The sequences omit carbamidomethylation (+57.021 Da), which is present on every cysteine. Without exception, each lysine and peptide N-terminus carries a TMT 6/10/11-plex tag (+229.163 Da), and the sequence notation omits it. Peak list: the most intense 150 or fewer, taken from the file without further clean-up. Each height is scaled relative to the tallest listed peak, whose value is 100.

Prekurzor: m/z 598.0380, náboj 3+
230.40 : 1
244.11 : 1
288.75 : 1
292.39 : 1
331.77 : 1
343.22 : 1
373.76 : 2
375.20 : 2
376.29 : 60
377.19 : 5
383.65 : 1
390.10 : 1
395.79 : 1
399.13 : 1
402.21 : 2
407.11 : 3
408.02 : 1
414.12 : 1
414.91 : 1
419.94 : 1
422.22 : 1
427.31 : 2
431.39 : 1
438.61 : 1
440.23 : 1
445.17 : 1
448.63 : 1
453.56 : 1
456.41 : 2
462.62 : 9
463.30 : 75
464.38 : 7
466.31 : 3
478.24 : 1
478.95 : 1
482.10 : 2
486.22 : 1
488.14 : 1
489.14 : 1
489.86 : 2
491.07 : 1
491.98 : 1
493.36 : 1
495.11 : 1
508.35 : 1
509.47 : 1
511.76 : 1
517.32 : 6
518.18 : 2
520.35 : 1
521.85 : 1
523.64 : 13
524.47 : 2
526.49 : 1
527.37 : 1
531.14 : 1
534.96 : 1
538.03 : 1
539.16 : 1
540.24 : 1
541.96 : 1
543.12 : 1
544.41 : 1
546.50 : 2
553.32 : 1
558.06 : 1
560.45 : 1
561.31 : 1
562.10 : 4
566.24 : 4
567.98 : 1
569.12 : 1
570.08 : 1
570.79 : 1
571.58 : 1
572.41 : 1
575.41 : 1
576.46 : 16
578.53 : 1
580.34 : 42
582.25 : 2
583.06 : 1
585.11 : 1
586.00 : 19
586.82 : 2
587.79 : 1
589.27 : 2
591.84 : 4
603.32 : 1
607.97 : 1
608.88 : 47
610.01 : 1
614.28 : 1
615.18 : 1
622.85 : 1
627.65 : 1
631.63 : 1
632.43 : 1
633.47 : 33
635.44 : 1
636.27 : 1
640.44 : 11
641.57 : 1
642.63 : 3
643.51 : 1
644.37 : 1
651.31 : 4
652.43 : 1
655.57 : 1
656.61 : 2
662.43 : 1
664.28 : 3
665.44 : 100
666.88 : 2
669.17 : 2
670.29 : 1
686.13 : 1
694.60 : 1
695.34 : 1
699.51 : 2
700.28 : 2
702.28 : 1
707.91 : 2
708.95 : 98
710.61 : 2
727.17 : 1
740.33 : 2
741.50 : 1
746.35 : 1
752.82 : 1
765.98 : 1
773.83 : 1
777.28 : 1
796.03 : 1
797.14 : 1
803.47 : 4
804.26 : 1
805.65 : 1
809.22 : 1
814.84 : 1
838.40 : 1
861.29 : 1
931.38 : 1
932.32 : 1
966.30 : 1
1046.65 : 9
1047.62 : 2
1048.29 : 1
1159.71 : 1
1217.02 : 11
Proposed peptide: LIALYQDLGISK - high, 99%
Calculated mass: 1791.0912 Da
Bond coverage: 8 of 11
From protein: Transaldolase (PAPYR_925, A0ABQ8UW30)
Position in protein: 606-617
Organism: Paratrimastix pyriformis
Precursor neutral mass: 1791.092 Da
Identified fragments:
376.29 y1
377.19 y1 M+1
463.30 y2
464.38 y2 M+1
466.31 b6++
523.64 b7++
576.46 y3
580.34 b8++
608.88 b9++
633.47 y4
640.44 b4
641.57 b4 M+1
656.61 b10-H2O++
665.44 b10++
708.95 b11++
803.47 b5
1046.65 b7
1047.62 b7 M+1

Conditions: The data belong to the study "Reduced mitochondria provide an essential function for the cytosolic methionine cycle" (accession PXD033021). organism=Paratrimastix pyriformis. Recorded for this sample: material: cells; tmt channels: differential centrifugation subcellular fractions (LOPIT). The peptides come from proteins digested with trypsin. Spectra were acquired by CID fragmentation; the instrument was Orbitrap Fusion. Fragment tolerance: 0.5 m/z.